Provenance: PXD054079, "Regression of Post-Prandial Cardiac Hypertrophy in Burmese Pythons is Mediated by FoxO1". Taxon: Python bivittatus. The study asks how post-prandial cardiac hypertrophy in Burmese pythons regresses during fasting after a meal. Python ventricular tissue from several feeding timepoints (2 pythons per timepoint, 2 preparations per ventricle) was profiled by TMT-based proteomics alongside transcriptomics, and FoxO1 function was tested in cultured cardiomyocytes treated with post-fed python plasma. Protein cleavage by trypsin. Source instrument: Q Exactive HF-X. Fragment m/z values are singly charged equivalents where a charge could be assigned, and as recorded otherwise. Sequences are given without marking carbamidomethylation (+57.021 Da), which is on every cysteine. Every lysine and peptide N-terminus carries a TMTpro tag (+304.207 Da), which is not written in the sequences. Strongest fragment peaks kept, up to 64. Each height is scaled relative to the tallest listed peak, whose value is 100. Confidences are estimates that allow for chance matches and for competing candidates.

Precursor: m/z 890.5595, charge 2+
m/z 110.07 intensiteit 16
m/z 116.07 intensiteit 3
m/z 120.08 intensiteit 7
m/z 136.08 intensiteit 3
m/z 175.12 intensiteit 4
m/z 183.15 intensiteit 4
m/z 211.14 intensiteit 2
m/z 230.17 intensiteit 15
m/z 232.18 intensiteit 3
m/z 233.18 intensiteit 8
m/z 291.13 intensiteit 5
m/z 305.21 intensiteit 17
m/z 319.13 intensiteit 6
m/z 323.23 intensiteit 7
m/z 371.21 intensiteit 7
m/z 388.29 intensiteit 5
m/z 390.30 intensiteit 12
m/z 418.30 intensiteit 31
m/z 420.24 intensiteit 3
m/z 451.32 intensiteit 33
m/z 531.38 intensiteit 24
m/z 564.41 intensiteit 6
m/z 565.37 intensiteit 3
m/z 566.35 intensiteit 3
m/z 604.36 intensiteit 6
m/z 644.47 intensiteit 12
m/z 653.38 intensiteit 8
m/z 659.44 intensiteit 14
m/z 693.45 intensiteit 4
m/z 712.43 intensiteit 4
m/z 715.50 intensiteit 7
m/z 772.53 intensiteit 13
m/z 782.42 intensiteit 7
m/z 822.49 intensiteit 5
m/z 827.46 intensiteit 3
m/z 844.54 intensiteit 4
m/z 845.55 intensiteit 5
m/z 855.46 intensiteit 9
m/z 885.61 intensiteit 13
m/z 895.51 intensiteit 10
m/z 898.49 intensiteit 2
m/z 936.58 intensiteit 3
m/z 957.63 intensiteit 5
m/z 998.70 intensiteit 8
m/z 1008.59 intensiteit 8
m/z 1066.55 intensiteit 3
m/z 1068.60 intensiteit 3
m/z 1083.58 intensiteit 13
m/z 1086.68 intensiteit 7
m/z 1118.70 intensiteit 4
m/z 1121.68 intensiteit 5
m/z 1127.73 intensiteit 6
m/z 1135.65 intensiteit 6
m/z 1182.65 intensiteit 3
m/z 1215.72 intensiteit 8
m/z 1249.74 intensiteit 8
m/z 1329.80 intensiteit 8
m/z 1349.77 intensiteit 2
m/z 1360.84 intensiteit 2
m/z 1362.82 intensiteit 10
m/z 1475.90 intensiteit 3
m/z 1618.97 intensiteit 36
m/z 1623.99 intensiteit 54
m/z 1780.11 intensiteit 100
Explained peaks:
305.21 cleaved tag
390.30 a1
418.30 b1
451.32 y1
531.38 b2
566.35 y2
653.38 y3
659.44 b3
772.53 b4
782.42 y4
885.61 b5
895.51 y5
998.70 b6
1008.59 y6
1121.68 y7
1127.73 b7
1249.74 y8
1329.80 b9
1362.82 y9
1780.11 precursor
Interpretation: LLQLLLESDK 99%
Theoretical neutral mass: 1779.1003 Da; Precursor mass error: +2.3 ppm; Share of listed intensity explained: 52%; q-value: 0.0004; From protein: EIF-2-alpha kinase activator GCN1 (GCN1, A0A9F2WDM8); Location: 1400-1409; Observed mass: 1779.104 Da; Residues the ladder does not order: none